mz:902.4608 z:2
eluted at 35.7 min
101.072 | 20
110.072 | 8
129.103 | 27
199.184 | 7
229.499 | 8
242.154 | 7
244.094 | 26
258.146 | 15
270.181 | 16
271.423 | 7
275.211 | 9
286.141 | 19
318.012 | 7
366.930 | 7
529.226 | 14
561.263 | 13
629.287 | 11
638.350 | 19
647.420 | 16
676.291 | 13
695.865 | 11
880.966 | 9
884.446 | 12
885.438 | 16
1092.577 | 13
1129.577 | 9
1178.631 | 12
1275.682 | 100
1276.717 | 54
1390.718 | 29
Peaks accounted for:
  1275.682 y12
  1390.718 y13
  129.103 y1-H2O
  244.094 int(QD)
  101.072 immonium Q
  286.141 b3
  638.350 y12++
  647.420 y6
  258.146 a3
  529.226 b5
  1178.631 y11
  695.865 y13++
  629.287 int(PSSELD)
  275.211 y2
  242.154 int(LQ)
Possible identities:
- DGLQDPSSELDTSALKK: 90%
Modified residues: none; Elemental formula: C75H126N20O31; Theoretical neutral mass: 1802.8898 Da; Error: +9.6 ppm; Backbone bonds with an ion: 6 of 16; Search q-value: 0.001; Protein: Protein adenylyltransferase SelO, mitochondrial (FMP40, Q08968); Location: 627-643; Stretches of unproven order: D1-L3, S7-D11, T12-L15

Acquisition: The biological material was derived from Saccharomyces cerevisiae. Sample details: material: mitochondria; genotype: wild type; method: Orbitrap Exploris 480, DDA positive mode. Peptides were produced with trypsin as the protease. The fragments were produced by HCD.